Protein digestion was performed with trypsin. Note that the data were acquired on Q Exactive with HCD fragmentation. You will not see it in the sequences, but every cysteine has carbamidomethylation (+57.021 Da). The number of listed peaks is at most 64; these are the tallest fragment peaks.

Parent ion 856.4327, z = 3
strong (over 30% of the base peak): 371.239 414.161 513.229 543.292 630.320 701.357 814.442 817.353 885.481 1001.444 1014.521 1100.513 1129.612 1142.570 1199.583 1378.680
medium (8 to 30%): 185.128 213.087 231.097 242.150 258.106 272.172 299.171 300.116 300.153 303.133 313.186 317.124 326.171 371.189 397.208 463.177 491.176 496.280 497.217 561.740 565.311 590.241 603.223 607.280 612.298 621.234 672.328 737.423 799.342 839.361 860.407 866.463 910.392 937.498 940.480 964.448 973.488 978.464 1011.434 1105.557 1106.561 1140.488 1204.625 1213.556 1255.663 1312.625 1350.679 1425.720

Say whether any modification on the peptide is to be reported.
No reportable modification.

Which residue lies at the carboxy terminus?
Arginine (R)

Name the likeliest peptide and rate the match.
TESSDTPVPDLAVLQEAIASGDPVR
Chance of being right: 99%
Runners-up: none found

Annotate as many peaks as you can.
185.128 -> internal LA | 213.087 -> b2-H2O | 231.097 -> b2 | 242.150 -> internal LQ | 258.106 -> internal QE | 300.116 -> b3-H2O | 300.153 -> internal DLA | 326.171 -> internal PDL | 371.189 -> internal LQE | 371.239 -> y3 | 397.208 -> internal PDLA | 543.292 -> y5 | 603.223 -> b6-H2O | 621.234 -> b6 | 630.320 -> y6 | 701.357 -> y7 | 799.342 -> b8-H2O | 814.442 -> y8 | 817.353 -> b8 | 885.481 -> y9 | 1011.434 -> b10-H2O | 1014.521 -> y10 | 1142.570 -> y11 | 1213.556 -> b12 | 1255.663 -> y12 | 1312.625 -> b13 | 1425.720 -> b14